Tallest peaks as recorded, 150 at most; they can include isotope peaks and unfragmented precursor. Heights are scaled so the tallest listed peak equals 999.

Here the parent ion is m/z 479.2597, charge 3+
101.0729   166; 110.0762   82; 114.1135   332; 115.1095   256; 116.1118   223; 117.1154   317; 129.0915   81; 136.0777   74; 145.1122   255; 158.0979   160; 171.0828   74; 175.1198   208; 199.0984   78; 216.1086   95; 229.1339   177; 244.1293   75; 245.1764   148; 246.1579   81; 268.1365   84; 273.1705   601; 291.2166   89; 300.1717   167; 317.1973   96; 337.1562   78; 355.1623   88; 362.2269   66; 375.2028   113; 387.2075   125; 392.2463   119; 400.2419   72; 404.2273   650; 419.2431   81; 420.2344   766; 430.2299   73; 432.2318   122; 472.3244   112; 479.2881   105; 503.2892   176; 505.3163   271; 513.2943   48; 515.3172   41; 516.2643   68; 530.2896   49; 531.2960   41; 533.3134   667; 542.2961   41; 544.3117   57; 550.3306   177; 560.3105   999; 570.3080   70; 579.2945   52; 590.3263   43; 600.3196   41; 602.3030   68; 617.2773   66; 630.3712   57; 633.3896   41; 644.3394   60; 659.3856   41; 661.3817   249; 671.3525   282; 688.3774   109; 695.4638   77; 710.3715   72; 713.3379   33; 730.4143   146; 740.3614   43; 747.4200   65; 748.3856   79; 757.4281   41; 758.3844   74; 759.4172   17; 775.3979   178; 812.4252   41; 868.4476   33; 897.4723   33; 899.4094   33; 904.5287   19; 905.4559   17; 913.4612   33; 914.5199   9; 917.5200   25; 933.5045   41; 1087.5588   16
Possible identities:
- [+144.1021]-QFLQSQGVSAAR, 99%
Theoretical neutral mass: 1434.7701 Da; Backbone bonds with an ion: 11 of 11; Taxon: Acidithiobacillus ferrooxidans
Fragment ions: 101.0729: imm(Q) | 114.1135: reporter | 115.1095: reporter | 116.1118: reporter | 117.1154: reporter | 175.1198: y1 | 229.1339: y2-NH3 | 244.1293: int. GVS | 245.1764: a1 | 246.1579: y2 | 273.1705: b1 | 300.1717: y3-NH3 | 317.1973: y3 | 387.2075: y4-NH3 | 392.2463: a2 | 404.2273: y4 | 420.2344: b2 | 503.2892: y5 | 505.3163: a3 | 515.3172: b3-H2O | 533.3134: b3 | 542.2961: y6-H2O | 560.3105: y6 | 633.3896: a4 | 661.3817: b4 | 671.3525: y7-NH3 | 688.3774: y7 | 730.4143: b5-H2O | 758.3844: y8-NH3 | 775.3979: y8 | 933.5045: b7

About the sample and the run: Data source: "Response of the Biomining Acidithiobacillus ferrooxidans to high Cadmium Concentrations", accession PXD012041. Sampled organism(s): Acidithiobacillus ferrooxidans ATCC 53993. Peptides were produced with trypsin as the protease. The experiment used TripleTOF 5600 as its mass spectrometer.